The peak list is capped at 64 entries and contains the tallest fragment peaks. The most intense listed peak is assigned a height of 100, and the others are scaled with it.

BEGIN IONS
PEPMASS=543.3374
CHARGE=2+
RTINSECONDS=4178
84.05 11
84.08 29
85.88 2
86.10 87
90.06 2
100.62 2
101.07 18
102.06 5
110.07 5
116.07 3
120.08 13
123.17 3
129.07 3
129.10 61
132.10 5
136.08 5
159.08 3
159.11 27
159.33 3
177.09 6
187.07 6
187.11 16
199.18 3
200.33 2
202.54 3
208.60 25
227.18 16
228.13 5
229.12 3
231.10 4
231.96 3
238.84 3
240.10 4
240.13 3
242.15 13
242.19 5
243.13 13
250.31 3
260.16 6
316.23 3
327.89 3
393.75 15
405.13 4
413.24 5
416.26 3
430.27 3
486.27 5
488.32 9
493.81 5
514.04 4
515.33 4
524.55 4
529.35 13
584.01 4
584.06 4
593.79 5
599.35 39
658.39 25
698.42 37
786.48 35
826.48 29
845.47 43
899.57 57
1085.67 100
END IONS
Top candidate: SVIKELRQL 99%
Calculated mass: 1084.6604 Da
Protein match: Intraflagellar transport protein 81 homolog (IFT81, Q8WYA0)
Protein positions: 506-514
Protein's organism: Homo sapiens
Order not shown by the fragments: S1-V2
Ions assigned: 84.05 E-H2O immonium | 84.08 K-NH3 immonium | 86.10 L/I immonium | 101.07 Q immonium | 102.06 E immonium | 132.10 y1 | 159.11 a2 | 187.11 b2 | 242.15 y2-H2O | 243.13 y2-NH3 | 260.16 y2 | 393.75 y6²⁺ | 416.26 y3 | 529.35 y4 | 658.39 y5 | 786.48 y6 | 899.57 y7 | 1085.67 precursor

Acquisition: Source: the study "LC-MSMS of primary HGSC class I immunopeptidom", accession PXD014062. Sample source (organism): Homo sapiens. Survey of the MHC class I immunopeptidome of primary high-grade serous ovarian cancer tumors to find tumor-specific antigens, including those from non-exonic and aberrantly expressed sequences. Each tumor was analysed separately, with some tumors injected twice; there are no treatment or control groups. Sample conditions: material: ovarian tumor tissue; clinical group: high-grade serous ovarian carcinoma; extract: MHC class I immunoprecipitated peptides (W6/32). The peptides were measured without protease digestion. Data acquired on Q Exactive HF.